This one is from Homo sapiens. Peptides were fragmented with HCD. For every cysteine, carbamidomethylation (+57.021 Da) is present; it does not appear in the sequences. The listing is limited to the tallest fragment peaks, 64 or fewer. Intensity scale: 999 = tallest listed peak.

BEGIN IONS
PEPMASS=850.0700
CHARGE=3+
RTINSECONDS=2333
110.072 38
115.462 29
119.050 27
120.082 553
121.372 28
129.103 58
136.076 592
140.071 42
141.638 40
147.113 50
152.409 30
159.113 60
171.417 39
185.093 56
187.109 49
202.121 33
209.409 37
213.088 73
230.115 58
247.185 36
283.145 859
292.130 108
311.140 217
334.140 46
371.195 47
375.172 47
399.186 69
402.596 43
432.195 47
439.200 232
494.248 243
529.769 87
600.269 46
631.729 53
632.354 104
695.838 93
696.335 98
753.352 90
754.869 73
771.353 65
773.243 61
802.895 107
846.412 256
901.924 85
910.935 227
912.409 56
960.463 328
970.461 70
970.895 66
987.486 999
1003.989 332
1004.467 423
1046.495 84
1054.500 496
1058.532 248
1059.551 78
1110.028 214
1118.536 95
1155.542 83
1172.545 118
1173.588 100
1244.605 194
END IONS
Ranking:
  FYQTSVESTDFANAPEESRKKI picked at isotope +1: less likely
  FYQTSVESTDFAN(+0.98)APEESRKKI: less likely
Ion assignments (first sequence):
- Imm-F, 120.082
- Imm-Y, 136.076
- a2, 283.145
- b2, 311.140
- internal-DFA, 334.140
- b3, 439.200
- y19-NH3^2, 1046.495